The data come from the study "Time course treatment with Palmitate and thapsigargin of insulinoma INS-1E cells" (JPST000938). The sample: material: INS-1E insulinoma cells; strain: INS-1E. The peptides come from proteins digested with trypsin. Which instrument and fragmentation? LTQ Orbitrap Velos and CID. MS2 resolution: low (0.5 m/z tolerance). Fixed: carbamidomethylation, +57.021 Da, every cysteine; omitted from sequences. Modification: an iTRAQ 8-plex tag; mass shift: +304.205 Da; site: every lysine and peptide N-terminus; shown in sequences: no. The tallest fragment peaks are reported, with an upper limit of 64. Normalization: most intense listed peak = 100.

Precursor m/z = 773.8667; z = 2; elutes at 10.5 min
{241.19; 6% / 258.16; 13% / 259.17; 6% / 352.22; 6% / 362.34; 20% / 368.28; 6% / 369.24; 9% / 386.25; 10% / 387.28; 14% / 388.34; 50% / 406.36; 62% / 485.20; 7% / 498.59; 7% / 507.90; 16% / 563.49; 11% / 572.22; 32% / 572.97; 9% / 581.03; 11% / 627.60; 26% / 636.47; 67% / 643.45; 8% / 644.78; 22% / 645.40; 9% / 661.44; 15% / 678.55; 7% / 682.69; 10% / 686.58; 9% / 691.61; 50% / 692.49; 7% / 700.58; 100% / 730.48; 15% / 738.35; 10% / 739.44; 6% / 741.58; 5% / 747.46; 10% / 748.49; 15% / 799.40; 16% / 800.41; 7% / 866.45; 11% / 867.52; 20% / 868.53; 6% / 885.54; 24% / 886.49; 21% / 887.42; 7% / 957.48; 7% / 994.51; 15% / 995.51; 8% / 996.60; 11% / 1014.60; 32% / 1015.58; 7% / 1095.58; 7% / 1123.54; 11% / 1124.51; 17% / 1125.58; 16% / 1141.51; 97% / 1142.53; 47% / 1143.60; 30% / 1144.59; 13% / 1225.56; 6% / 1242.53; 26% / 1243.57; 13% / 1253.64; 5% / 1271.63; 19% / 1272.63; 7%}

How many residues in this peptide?
Residues: 11.

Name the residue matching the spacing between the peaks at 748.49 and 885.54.
Observed difference: 137.05. Matching residue: histidine (H). Residue mass: 137.06.

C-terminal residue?
Glutamate, E.

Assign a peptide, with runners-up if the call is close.
#1 TPSASHEEQQE [0.99]

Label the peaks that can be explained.
258.16: y2-H2O | 386.25: y3-H2O | 387.28: y3-NH3 | 406.36: b1 | 507.90: b7++ | 636.47: b9++ | 643.45: b4-H2O | 645.40: y5-NH3 | 661.44: b4 | 700.58: b10++ | 730.48: b5-H2O | 748.49: b5 | 799.40: y6 | 800.41: y6 13C | 867.52: b6-H2O | 868.53: b6-H2O 13C | 885.54: b6 | 957.48: y8 | 996.60: b7-H2O | 1014.60: b7 | 1015.58: b7 13C | 1123.54: y10-H2O | 1124.51: y10-NH3 | 1141.51: y10 | 1142.53: y10 13C | 1253.64: b9-H2O | 1271.63: b9 | 1272.63: b9 13C

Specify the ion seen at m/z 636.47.
The peak at m/z 636.47 is assigned to b9++, which represents the first 9 residues (TPSASHEEQ), charge 2+.

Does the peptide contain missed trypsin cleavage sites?
No missed cleavages.

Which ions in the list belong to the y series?
y6, y8 and y10.

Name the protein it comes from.
Small glutamine-rich tetratricopeptide repeat-containing protein alpha (Sgta, O70593, Rattus norvegicus), residues 304 to 314.